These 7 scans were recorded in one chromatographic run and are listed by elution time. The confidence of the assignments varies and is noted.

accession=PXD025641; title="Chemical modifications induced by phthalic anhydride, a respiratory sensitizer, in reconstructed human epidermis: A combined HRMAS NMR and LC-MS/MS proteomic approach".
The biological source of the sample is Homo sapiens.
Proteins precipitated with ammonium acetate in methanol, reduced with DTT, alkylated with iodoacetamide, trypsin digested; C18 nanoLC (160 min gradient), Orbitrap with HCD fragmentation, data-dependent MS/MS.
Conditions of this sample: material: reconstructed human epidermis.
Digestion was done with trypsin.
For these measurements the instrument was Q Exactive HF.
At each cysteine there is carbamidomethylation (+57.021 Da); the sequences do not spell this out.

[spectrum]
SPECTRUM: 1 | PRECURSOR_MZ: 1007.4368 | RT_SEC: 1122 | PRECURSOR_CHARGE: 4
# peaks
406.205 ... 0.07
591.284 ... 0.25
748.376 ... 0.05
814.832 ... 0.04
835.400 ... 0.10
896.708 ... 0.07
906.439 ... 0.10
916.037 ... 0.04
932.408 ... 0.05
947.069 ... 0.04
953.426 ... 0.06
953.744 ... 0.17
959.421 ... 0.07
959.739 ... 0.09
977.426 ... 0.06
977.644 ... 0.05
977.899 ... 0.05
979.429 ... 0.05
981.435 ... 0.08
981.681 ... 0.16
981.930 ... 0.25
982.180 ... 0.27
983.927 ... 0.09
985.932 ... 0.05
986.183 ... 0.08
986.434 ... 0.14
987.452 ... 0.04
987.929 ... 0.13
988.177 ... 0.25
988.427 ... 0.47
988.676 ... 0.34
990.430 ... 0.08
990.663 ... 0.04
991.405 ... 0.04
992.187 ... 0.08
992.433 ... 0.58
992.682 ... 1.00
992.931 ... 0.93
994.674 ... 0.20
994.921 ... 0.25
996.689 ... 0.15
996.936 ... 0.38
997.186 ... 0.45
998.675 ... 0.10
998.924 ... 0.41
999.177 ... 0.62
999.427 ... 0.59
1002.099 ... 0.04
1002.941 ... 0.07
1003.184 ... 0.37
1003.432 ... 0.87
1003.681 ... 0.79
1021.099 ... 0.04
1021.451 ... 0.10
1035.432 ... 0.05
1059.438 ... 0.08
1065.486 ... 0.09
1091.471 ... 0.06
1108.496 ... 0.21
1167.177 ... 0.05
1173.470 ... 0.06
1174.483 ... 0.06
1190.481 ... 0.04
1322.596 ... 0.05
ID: QGYHHEHSVDSSGHSGSHHSHTTSQGRSDASRGQ[Deamidated]SGSR as its M+1 isotope (low)
Ions assigned:
m/z 406.205: y4
m/z 748.376: y7
m/z 814.832: b15-NH3++
m/z 835.400: y8
m/z 906.439: y9
m/z 1002.941: prec-NH3++++
m/z 1003.184: prec-NH3++++ M+1
m/z 1003.432: prec-NH3++++ M+2
m/z 1003.681: prec-NH3++++ M+3
m/z 1021.451: y10
m/z 1091.471: y11-NH3
m/z 1108.496: y11
m/z 1173.470: b10-NH3
m/z 1174.483: b10-NH3 M+1
m/z 1190.481: b10
m/z 1322.596: y26-H2O++

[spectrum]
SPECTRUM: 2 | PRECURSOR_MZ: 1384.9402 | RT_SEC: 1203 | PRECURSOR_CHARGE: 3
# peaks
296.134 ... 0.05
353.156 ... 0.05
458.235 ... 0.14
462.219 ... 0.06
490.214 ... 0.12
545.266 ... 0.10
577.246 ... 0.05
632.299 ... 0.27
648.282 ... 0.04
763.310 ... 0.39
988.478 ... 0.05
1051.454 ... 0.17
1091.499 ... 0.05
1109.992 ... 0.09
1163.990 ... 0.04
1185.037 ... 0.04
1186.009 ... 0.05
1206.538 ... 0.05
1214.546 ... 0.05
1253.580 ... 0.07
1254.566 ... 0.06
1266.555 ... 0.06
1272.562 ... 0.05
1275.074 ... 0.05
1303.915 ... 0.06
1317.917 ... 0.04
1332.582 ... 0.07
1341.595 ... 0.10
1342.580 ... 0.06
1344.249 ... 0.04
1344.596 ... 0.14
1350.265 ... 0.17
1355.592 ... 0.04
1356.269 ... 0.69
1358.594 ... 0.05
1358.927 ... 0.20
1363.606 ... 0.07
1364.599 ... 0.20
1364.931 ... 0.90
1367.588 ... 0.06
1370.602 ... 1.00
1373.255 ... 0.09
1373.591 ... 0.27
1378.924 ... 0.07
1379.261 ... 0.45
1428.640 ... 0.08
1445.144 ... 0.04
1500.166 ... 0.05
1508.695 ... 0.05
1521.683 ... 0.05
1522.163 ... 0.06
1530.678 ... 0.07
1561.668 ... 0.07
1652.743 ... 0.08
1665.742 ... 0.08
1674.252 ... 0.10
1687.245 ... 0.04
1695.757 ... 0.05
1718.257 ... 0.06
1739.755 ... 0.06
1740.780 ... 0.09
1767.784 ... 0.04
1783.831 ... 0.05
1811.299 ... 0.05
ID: ASHGHSADSSRQSGTHHTESSSHGQAVSSHEQ[Deamidated]ARSSPGER as its M+1 isotope (fairly high)
Matched intensity: 27% | Backbone bonds with an ion: 15 of 39
Ions assigned:
m/z 296.134: b3
m/z 353.156: b4
m/z 458.235: y4
m/z 462.219: a5
m/z 490.214: b5
m/z 545.266: y5
m/z 577.246: b6
m/z 632.299: y6
m/z 648.282: b7
m/z 763.310: b8
m/z 988.478: y9
m/z 1091.499: y21++
m/z 1206.538: y23++
m/z 1266.555: y24-NH3++
m/z 1275.074: y24++
m/z 1378.924: prec-NH3+++
m/z 1379.261: prec-NH3+++ M+1
m/z 1428.640: y13
m/z 1783.831: y17

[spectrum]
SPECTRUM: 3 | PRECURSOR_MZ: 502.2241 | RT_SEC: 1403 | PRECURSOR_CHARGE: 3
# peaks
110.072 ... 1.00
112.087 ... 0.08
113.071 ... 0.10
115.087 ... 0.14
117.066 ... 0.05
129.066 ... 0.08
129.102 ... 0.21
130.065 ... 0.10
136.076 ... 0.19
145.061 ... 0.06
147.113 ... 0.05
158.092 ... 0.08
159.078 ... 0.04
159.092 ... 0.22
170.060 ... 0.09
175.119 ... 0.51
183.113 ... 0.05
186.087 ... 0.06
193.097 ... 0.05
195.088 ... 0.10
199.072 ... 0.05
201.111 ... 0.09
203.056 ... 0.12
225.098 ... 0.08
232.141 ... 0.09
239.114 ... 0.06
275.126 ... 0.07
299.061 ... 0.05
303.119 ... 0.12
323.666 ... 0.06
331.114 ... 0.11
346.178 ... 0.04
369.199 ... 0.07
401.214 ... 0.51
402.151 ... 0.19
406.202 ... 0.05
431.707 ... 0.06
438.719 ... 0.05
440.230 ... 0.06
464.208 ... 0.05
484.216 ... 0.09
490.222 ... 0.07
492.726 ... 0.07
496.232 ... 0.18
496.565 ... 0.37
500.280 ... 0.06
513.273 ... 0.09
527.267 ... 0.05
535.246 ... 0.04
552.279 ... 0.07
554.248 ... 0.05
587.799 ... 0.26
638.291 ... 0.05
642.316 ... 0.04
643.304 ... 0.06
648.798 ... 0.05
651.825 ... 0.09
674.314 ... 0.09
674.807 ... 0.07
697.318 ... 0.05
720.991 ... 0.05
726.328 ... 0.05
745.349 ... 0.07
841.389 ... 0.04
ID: none found

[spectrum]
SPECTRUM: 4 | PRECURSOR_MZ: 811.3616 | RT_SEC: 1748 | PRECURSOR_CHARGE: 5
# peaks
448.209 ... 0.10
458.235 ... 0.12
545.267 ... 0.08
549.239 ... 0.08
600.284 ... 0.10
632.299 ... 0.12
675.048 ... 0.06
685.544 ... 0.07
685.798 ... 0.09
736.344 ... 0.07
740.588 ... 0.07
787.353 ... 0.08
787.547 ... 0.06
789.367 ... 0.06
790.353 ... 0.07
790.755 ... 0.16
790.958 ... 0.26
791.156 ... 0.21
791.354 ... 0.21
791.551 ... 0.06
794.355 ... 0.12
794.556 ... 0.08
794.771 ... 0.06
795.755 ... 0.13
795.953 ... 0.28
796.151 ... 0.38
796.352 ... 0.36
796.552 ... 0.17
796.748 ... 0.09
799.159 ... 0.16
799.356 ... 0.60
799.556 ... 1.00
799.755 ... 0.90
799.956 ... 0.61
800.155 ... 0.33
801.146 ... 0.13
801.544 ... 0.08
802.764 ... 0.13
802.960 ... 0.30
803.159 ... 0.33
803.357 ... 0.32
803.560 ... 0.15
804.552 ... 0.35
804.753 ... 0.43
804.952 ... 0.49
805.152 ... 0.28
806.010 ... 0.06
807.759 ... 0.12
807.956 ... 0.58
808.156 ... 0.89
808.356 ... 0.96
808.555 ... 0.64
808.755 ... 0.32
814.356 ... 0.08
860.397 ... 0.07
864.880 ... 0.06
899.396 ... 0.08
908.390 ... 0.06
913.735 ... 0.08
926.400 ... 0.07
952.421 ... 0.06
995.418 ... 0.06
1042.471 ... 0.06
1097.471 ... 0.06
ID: QGSHYEQLVDRSGHSGSHHSHTTSQ[Deamidated]GRSDASHGHSGSR as its M+1 isotope (very low); Q[Deamidated]GSHYEQLVDRSGHSGSHHSHTTSQGRSDASHGHSGSR as its M+1 isotope (very low); QGSHYEQ[Deamidated]LVDRSGHSGSHHSHTTSQGRSDASHGHSGSR as its M+1 isotope (very low); QGSHYEQLVDRSGHSGSHHSHTTSQGRSDASHGHSGSR as its M+2 isotope (very low)
Either deamidation, or the instrument picked a heavier isotope.
Ions assigned for the leading candidate:
m/z 448.209: y9++
m/z 549.239: y11++
m/z 600.284: y6
m/z 807.759: prec-NH3^5
m/z 807.956: prec-NH3^5 M+1
m/z 808.156: prec-NH3^5 M+2
m/z 808.356: prec-NH3^5 M+3
m/z 814.356: y16++
m/z 864.880: y17++
m/z 913.735: y27+++
m/z 926.400: b8-NH3
m/z 1097.471: y11

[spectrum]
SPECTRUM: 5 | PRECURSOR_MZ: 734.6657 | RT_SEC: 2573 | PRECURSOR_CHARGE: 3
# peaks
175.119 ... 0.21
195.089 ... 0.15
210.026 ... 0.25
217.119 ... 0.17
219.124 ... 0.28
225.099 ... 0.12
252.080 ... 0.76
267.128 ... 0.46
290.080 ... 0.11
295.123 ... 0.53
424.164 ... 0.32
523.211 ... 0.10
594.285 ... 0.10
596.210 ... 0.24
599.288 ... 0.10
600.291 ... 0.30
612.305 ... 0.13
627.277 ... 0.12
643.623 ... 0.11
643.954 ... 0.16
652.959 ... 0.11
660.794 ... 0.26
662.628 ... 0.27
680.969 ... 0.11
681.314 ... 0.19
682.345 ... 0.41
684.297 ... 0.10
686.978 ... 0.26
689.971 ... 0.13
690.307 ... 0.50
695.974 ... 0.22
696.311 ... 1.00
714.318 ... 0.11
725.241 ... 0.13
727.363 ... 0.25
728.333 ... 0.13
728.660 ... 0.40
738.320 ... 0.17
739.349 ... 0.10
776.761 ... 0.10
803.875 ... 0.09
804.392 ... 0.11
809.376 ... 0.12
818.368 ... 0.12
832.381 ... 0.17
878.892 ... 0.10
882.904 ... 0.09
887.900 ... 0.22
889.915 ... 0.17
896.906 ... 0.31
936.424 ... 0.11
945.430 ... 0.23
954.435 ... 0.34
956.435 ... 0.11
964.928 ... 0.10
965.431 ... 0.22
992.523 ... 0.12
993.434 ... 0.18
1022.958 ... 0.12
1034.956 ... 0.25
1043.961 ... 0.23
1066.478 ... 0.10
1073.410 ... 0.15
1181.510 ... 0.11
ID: [Delta:H(2)C(2)]-MHEGDEGPGHHHKPGLGEGTP (medium)
Ions assigned:
m/z 217.119: y2
m/z 267.128: a2
m/z 295.123: b2
m/z 424.164: b3
m/z 596.210: b5
m/z 612.305: y7-H2O
m/z 727.363: y8
m/z 728.660: prec-H2O+++
m/z 738.320: b13++
m/z 889.915: y18++
m/z 945.430: y19-H2O++
m/z 954.435: y19++
m/z 964.928: b18++
m/z 965.431: b18++ M+1
m/z 992.523: y10
m/z 993.434: b19++
m/z 1022.958: y20++
m/z 1034.956: b20-H2O++
m/z 1043.961: b20++
m/z 1073.410: b10

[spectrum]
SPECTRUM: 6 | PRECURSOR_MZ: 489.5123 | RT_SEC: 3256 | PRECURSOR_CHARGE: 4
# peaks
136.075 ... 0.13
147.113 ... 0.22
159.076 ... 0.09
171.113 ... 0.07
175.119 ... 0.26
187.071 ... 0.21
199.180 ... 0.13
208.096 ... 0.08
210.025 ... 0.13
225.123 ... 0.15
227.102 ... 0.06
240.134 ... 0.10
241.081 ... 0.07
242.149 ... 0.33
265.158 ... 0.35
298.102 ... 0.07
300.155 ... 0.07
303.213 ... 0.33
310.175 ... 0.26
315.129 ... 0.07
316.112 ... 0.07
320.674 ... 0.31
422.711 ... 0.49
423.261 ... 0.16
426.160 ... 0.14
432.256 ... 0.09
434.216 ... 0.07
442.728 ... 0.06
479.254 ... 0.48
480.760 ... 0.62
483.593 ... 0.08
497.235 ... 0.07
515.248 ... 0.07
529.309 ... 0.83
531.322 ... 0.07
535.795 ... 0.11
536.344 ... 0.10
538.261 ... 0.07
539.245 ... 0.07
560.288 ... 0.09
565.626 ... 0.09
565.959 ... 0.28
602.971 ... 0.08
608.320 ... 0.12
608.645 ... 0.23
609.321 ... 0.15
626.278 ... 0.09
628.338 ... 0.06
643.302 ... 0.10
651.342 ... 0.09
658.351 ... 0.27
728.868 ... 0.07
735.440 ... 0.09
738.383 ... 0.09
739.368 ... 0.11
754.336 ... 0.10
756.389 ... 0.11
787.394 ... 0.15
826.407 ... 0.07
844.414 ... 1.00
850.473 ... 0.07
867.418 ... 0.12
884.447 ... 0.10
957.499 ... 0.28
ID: LQQKEEQLLGEEPEKR as its M+1 isotope (high)
Matched intensity: 62% | Backbone bonds with an ion: 12 of 15
Ions assigned:
m/z 159.076: internal GE-CO
m/z 171.113: internal LG
m/z 175.119: y1
m/z 187.071: internal GE
m/z 225.123: b2-NH3
m/z 227.102: internal EP
m/z 242.149: b2
m/z 265.158: y4++
m/z 298.102: internal GEE-H2O
m/z 300.155: internal LGE
m/z 303.213: y2
m/z 316.112: internal GEE
m/z 320.674: y5-H2O++
m/z 422.711: y7++
m/z 432.256: y3
m/z 434.216: b7-NH3++
m/z 442.728: b7++
m/z 479.254: y8++
m/z 515.248: internal QKEE
m/z 529.309: y4
m/z 535.795: y9++
m/z 658.351: y5
m/z 728.868: y12++
m/z 738.383: b6-H2O
m/z 739.368: b6-NH3
m/z 756.389: b6
m/z 787.394: y6
m/z 826.407: b14++
m/z 844.414: y7
m/z 867.418: b7-NH3
m/z 884.447: b7
m/z 957.499: y8

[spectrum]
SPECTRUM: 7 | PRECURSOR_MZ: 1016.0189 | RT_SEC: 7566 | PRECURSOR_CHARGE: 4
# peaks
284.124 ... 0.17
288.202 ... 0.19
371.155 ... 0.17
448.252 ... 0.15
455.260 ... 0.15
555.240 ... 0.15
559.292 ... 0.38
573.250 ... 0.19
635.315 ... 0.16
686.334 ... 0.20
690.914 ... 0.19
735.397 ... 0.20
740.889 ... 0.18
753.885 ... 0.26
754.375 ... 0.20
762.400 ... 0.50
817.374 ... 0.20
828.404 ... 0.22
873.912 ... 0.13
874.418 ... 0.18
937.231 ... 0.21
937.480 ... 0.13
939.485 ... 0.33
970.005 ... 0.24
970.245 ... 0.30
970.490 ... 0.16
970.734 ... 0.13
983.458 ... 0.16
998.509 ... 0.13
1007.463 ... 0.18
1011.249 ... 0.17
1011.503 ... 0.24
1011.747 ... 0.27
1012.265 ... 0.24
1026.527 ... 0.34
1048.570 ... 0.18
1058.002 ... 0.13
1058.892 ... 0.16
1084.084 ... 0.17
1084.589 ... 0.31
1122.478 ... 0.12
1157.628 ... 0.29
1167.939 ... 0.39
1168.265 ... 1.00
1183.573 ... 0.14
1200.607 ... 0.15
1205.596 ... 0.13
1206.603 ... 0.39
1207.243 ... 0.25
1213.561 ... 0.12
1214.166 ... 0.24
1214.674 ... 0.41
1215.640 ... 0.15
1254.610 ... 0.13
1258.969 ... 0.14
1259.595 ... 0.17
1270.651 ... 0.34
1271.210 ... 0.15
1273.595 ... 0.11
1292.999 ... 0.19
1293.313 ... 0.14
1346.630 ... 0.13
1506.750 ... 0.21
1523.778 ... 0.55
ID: AIMKDPDDHTVCHLLFANQTEKDILLRPELEELR as its M+1 isotope (low)
Ions assigned:
m/z 288.202: y2
m/z 559.292: b5
m/z 690.914: y11++
m/z 817.374: b14++
m/z 873.912: b15++
m/z 874.418: b15++ M+1
m/z 1011.503: prec-NH3++++
m/z 1011.747: prec-NH3++++ M+1
m/z 1048.570: y17++
m/z 1058.892: y26+++
m/z 1084.084: y18++
m/z 1084.589: y18++ M+1
m/z 1157.628: y19++
m/z 1167.939: y29+++
m/z 1168.265: y29+++ M+1
m/z 1214.166: y20++
m/z 1214.674: y20++ M+1